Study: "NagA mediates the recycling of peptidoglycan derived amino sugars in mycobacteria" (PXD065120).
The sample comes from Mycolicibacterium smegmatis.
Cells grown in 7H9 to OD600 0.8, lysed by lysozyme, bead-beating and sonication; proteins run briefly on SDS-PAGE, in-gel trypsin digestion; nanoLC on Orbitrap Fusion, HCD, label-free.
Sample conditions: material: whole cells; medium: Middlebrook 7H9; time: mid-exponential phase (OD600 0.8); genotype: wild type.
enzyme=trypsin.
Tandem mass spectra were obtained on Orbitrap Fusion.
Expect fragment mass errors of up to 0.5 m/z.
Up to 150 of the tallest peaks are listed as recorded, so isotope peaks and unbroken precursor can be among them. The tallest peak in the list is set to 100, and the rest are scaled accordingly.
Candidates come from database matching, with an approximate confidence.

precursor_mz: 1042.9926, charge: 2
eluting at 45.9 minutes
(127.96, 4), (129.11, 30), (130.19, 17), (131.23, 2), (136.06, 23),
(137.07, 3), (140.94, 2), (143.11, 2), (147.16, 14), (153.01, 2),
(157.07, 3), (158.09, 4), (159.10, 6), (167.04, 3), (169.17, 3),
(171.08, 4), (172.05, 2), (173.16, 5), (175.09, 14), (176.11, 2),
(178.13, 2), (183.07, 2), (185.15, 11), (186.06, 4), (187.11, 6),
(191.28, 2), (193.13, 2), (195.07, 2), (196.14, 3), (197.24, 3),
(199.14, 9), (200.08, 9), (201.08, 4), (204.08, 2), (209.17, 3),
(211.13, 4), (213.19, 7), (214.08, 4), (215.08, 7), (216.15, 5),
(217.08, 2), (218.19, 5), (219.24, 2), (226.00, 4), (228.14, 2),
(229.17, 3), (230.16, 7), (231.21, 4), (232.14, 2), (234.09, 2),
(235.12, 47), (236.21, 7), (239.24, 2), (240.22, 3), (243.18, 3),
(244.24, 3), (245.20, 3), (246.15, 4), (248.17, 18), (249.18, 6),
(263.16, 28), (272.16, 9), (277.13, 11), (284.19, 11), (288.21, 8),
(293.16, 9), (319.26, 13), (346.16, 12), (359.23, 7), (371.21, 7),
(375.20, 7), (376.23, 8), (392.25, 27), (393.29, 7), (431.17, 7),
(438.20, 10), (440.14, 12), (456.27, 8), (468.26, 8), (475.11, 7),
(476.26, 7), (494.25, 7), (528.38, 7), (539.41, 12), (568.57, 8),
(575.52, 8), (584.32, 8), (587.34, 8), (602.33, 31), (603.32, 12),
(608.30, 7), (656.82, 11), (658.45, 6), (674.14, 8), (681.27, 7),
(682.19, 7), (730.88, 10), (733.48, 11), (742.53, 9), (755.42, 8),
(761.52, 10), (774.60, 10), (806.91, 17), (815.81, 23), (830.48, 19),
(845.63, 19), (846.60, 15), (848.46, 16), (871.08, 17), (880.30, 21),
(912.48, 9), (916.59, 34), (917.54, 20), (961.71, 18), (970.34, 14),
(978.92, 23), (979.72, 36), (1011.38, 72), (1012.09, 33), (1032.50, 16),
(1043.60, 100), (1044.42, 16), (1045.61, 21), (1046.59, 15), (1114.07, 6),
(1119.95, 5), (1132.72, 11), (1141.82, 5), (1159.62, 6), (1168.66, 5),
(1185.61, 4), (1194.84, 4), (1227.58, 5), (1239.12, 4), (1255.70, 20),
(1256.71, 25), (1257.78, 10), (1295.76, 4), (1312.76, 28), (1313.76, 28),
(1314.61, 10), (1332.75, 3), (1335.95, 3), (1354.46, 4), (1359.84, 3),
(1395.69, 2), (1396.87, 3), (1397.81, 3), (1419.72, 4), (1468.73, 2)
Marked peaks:
147.16,y1 +K
248.17,y2 +T
319.26,y3 +A
602.33,y5 +PW
845.63,y7 +SR
916.59,y8 +A
1045.61,y9 +E
1255.70,y11 +PL
1312.76,y12 +G
263.16,b2 +VY
392.25,b3 +E
539.41,b4 +M(+15.99)
830.48,b7 +SM(+15.99)G
129.11,y1-18
230.16,y2-18
1295.76,y12-17
608.30,b5-18
755.42,b6-18
235.12,a2
136.06,imm. Y
159.10,imm. W
393.29,b3 isotope
603.32,y5 isotope
917.54,y8 isotope
1046.59,y9 isotope
1313.76,y12 isotope
Rank 1: VYEM(+15.99)SM(+15.99)GPLEASRPWATK [near certain]
Formula: C91H141N23O29S2
Monoisotopic mass: 2083.9707 Da
Intensity explained: 32%